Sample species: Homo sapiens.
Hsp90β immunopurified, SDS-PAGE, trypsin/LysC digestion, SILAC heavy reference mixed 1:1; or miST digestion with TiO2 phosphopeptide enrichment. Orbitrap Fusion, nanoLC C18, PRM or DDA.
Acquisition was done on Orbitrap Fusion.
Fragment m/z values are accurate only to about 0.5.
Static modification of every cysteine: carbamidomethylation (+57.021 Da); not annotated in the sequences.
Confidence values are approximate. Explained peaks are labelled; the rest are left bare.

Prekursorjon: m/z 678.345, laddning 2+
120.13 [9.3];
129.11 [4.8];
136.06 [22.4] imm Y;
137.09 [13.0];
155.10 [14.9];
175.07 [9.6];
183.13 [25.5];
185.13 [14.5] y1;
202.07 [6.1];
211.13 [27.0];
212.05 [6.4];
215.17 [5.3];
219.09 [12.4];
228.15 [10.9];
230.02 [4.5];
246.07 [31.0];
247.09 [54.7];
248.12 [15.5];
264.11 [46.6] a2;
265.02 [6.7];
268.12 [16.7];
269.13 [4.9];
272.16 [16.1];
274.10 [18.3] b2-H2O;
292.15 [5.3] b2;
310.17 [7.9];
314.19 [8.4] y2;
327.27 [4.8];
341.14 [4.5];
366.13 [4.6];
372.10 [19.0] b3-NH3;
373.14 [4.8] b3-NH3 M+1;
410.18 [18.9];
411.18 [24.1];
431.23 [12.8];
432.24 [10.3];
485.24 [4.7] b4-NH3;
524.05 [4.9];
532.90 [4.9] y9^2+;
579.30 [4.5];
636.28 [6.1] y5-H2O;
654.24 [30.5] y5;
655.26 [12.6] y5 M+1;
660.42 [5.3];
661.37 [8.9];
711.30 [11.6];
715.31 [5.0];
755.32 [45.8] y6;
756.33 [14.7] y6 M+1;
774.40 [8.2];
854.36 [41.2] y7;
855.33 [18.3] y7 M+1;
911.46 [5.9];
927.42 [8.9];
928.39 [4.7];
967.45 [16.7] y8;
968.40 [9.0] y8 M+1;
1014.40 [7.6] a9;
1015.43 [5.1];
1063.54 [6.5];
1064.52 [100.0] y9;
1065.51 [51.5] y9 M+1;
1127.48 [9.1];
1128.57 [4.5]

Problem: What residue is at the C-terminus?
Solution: Arginine, i.e. R.

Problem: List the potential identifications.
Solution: QYPLVTPNEER(+10) [confident, 99%]

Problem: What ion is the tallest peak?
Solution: The signal at m/z 1064.52 corresponds to y9, namely the last 9 residues (PLVTPNEER), charge 1+.

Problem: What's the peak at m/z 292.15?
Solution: The ion b2 gives the peak at m/z 292.15; it corresponds to the first 2 residues (QY), charge 1+.